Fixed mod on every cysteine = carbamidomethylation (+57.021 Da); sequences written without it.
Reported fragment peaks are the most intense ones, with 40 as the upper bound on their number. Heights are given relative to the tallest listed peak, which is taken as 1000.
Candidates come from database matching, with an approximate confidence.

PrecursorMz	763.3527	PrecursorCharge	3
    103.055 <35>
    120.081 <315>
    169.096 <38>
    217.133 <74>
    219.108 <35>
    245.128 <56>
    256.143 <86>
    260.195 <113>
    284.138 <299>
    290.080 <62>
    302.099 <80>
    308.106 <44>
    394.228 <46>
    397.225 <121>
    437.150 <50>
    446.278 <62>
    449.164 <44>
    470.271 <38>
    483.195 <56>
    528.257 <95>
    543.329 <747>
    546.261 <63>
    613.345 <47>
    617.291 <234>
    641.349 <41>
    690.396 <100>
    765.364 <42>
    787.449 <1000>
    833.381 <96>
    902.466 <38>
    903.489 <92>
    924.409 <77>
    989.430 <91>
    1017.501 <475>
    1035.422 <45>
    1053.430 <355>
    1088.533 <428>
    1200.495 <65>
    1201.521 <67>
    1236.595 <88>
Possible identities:
1. APISTM[Oxidation]FCEFADDPFPWLK (secure)
PTMs: oxidation on M6 | Chemical formula: C107H150N22O30S2 | Calculated monoisotopic mass: 2287.0330 Da | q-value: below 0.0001 | Neutral mass: 2287.036 Da
Assigned peaks:
    103.055 <35> = unknown
    120.081 <315> = imm F
    169.096 <38> = b2
    217.133 <74> = int PF-28
    219.108 <35> = unknown
    245.128 <56> = int PF
    256.143 <86> = int PW-28
    260.195 <113> = y2
    284.138 <299> = int PW
    290.080 <62> = int CE
    302.099 <80> = int ADD
    308.106 <44> = int FC
    394.228 <46> = y6^2
    397.225 <121> = int PWL
    437.150 <50> = int FCE
    446.278 <62> = y3
    449.164 <44> = int FADD
    470.271 <38> = unknown
    483.195 <56> = unknown
    528.257 <95> = int PFPW
    543.329 <747> = y4
    546.261 <63> = unknown
    613.345 <47> = unknown
    617.291 <234> = b6
    641.349 <41> = unknown
    690.396 <100> = y5
    765.364 <42> = unknown
    787.449 <1000> = y6
    833.381 <96> = unknown
    902.466 <38> = y7
    903.489 <92> = unknown
    924.409 <77> = b8
    989.430 <91> = b9-64
    1017.501 <475> = y8
    1035.422 <45> = b9-18
    1053.430 <355> = b9
    1088.533 <428> = y9
    1200.495 <65> = b10
    1201.521 <67> = unknown
    1236.595 <88> = unknown

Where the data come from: Sample source (organism): Sus scrofa domesticus. Sperm pellets extracted in urea/thiourea/CHAPS buffer, cleaned by 1D SDS-PAGE, in-gel trypsin digestion; nanoLC C18 180 min gradient on TripleTOF 5600, data-dependent acquisition for the spectral library and SWATH for quantification. Sample conditions: material: spermatozoa. Digest: trypsin. The mass spectrometer used for acquisition was TripleTOF 5600.